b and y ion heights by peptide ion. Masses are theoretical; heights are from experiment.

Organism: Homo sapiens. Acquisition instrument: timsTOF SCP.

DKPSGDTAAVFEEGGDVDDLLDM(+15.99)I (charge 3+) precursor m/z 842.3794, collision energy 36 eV
279.137  19 y2+
351.159  40 b7++
394.164  46 y3+
471.730  100 b10++
507.248  41 y4+
545.264  53 b11++
609.786  19 b12++
674.307  54 b13++
702.818  30 b14++
772.347  31 b8+
788.842  76 b16++
843.384  42 b9+
850.386  32 y7+
942.453  45 b10+
949.455  28 y8+
1009.945  25 b20++
1064.482  33 y9+
1066.487  66 b21++
1089.521  32 b11+
1121.503  33 y10+
1178.525  5 y11+
1218.564  32 b12+
1347.606  4 b13+
1404.628  28 b14+

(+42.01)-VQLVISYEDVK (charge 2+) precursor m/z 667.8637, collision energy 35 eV
270.145  94 b2+
383.229  43 b3+
482.297  61 b4+
682.413  81 b6+
853.430  100 y7+
952.499  29 y8+
1065.583  32 y9+

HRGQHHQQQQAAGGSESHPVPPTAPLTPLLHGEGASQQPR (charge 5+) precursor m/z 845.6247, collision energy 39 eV
272.172  82 y2+
479.247  40 b4+
505.245  97 b8++
533.755  73 y10++
569.274  62 b9++
615.321  22 y5+
633.303  71 b10++
668.822  55 b11++
686.358  67 y6+
695.365  55 y13++
753.365  71 b6+
850.958  45 y16++
881.424  29 b7+
886.476  37 y17++
929.444  37 y9+
981.445  51 b18++
1034.053  98 y20++
1066.502  100 y10+
1079.505  73 b20++
1083.587  53 y21++

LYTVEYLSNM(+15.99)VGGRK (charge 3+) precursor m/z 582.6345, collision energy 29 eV
277.155  53 b2+
303.214  24 y2+
360.235  100 y3+
378.202  66 b3+
389.205  72 y7++
417.257  59 y4+
432.721  72 y8++
489.263  54 y9++
516.325  36 y5+
570.795  67 y10++
606.313  52 b5+
635.316  90 y11++
684.851  30 y12++
735.375  30 y13++
777.404  30 y7+
800.395  39 b14++
816.906  46 y14++
864.436  28 y8+
882.461  5 b7+
977.520  42 y9+
1140.583  46 y10+

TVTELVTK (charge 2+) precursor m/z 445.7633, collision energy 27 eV
248.160  26 y2+
347.229  26 y3+
431.214  9 b4+
460.313  19 y4+
544.298  20 b5+
589.356  16 y5+
690.403  100 y6+
789.472  21 y7+

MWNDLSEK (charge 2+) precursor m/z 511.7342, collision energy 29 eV
276.155  27 y2+
318.127  54 b2+
363.187  36 y3+
432.170  19 b3+
476.271  57 y4+
547.197  14 b4+
591.298  39 y5+
705.341  100 y6+
876.356  8 b7+
891.421  32 y7+

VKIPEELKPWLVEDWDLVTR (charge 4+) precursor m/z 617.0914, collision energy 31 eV
341.255  37 b3+
375.235  28 y3+
488.319  77 y4+
603.346  61 y5+
667.398  100 b11++
904.452  53 y7+

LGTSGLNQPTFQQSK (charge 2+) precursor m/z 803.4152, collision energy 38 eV
234.145  80 y2+
272.160  60 b3+
359.193  56 b4+
362.203  79 y3+
416.214  26 b5+
490.262  52 y4+
529.298  34 b6+
637.330  19 y5+
643.341  56 b7+
738.378  27 y6+
771.400  100 b8+
835.431  92 y7+
963.489  45 y8+
969.500  49 b10+
1077.532  56 y9+
1247.638  13 y11+

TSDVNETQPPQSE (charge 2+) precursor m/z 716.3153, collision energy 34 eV
235.092  65 y2+
304.114  64 b3+
403.182  61 b4+
460.204  98 y4+
517.225  61 b5+
557.257  100 y5+
646.268  42 b6+
685.315  22 y6+
747.316  63 b7+
786.363  43 y7+
875.374  38 b8+
915.405  41 y8+
1029.448  26 y9+
1128.517  30 y10+

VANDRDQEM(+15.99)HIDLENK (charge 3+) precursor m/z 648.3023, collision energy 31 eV
261.156  63 y2+
606.757  68 b10++
618.309  79 y5+
636.798  100 y10++
663.299  92 b11++
671.311  92 b6+
720.812  78 b12++
731.393  75 y6+
777.354  83 b13++
799.369  51 b7+
841.876  72 b14++
886.897  80 y14++
898.897  31 b15++
928.412  40 b8+

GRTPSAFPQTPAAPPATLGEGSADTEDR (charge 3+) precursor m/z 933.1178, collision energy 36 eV
315.178  48 b3+
419.188  45 y3+
471.743  37 b9++
522.267  46 b10++
570.793  50 b11++
606.312  44 b12++
635.263  18 y5+
641.831  94 b13++
690.357  59 b14++
706.300  42 y6+
709.823  29 y14++
717.368  41 b7+
758.350  100 y15++
793.868  72 y16++
824.926  75 b17++
850.354  27 y8+
877.913  42 y18++
881.468  82 b18++
974.500  50 b20++
979.396  51 y9+
1003.010  46 b21++
1036.418  53 y10+
1043.527  30 b10+
1046.526  47 b22++
1114.527  30 y22++
1211.617  13 b12+
1250.550  24 y12+
1282.654  46 b13+
1418.639  29 y14+
1515.692  26 y15+